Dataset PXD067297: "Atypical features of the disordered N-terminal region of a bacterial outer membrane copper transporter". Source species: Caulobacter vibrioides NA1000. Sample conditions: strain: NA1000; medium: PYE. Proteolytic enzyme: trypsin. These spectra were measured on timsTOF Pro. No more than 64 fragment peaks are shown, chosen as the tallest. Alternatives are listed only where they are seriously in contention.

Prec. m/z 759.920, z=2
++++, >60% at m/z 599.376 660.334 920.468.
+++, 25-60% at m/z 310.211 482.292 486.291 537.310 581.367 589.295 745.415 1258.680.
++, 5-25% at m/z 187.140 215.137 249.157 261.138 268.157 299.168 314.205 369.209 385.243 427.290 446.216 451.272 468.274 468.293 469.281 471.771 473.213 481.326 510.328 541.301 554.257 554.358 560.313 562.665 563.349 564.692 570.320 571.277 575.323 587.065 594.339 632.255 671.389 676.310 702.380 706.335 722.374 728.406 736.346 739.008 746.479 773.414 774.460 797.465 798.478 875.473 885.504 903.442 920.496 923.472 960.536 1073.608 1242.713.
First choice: TLVATLPTYLNALE
P(correct): 99%
Modified residues: none; Explained intensity: 48%; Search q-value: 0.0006; Protein: Protein translocase subunit SecA (secA, B8H392); Protein positions: 108-121; Taxon: Caulobacter vibrioides; Neutral mass: 1517.825 Da; Peptide ends: one end was not made by the enzyme; Residues whose order the peaks leave open: T1-L2, P7-T8, N11-A12, L13-E14
Fragment annotation:
* 187.140 = a2
* 215.137 = b2
* 261.138 = y2
* 299.168 = internal LNA
* 314.205 = b3
* 385.243 = b4
* 446.216 = y4
* 468.274 = b5-18
* 486.291 = b5
* 541.301 = y5-18
* 581.367 = b6-18
* 589.295 = internal PTYLN
* 599.376 = b6
* 660.334 = internal PTYLNA
* 722.374 = y6
* 797.465 = b8
* 903.442 = y8-17
* 920.468 = y8
* 960.536 = b9
* 1073.608 = b10
* 1258.680 = b12